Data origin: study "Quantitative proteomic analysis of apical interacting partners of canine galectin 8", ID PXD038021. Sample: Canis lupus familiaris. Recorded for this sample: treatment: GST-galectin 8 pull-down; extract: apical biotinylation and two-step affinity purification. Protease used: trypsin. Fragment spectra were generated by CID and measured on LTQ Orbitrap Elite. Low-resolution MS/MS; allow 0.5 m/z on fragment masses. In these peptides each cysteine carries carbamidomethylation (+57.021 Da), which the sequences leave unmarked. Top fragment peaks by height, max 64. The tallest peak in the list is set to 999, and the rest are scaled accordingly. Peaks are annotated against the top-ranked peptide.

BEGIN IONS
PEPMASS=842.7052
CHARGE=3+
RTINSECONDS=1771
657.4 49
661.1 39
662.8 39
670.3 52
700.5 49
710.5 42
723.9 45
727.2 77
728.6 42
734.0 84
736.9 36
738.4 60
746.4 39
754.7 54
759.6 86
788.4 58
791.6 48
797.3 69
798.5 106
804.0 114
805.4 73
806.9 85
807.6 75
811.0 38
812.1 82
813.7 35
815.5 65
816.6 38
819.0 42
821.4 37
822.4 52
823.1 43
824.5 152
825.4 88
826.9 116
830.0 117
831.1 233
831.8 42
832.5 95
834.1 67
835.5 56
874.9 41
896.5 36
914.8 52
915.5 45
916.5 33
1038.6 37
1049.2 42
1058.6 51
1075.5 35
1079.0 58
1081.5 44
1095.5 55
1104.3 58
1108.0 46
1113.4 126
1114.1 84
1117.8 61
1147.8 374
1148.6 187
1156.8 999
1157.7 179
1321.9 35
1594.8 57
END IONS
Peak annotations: 1058.6 [y10]; 1038.6 [y19²⁺]; 1117.8 [y21²⁺ +AS]; 738.4 [b7]; 670.3 [b12²⁺]; 806.9 [b15²⁺ +EGS]; 1113.4 [b20²⁺]; 1156.8 [b21²⁺ +S]; 804.0 [b22³⁺ +P]; 896.5 [y8-H2O]; 1147.8 [b21-H2O²⁺]
Possible sequences:
1. EYASESAEQKDTEGSPKEEESPV, fairly confident, 90%
Modifications: none
Elemental formula: C104H160N26O47
Theoretical neutral mass: 2525.0929 Da
Mass error: +0.3 ppm
Intensity explained: 36%
Backbone bonds with an ion: 9 of 22
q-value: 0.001
Neutral mass: 2525.094 Da
Residues whose order the peaks leave open: E1-Y2, A3-S4, E5-A7, E8-T12, G14-S15, P16-E20